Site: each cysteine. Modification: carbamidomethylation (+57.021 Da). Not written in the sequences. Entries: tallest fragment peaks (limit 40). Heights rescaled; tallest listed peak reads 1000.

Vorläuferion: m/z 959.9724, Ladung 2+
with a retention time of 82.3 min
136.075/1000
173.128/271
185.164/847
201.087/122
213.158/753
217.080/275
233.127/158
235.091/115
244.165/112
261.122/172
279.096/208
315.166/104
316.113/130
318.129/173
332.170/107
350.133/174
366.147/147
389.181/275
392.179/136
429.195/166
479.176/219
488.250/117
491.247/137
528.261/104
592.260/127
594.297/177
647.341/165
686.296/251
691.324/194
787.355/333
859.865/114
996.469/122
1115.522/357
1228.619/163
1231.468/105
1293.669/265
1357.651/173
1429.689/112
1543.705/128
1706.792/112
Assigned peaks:
y2: 235.091
y7: 787.355
y10: 1115.522
y11: 1228.619
y12: 1357.651
y14: 1543.705
y15: 1706.792
b2: 213.158
b4: 491.247
b6: 691.324
y2-H2O: 217.080
y3-H2O: 318.129
a2: 185.164
int. AE: 201.087
int. YD: 279.096
int. QSV: 315.166
int. DAE: 316.113
int. YDA: 350.133
int. LYD: 392.179
int. DAEI: 429.195
int. YDAE: 479.176
imm Y: 136.075
ID: VLYDAEISQIHQSVTDT (near certain, 99%)
Theoretical neutral mass: 1917.9320 Da
Mass error: -0.9 ppm
Cleavages seen: 8 of 16
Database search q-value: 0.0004

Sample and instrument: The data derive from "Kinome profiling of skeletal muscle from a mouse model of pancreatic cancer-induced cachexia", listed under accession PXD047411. Biological source: Mus musculus. Experimental condition: strain: C57BL/6J; material: quadriceps muscle; extract: multiplexed kinase inhibitor bead enrichment. Peptides were produced with trypsin as the protease. Acquisition: HCD on Q Exactive HF.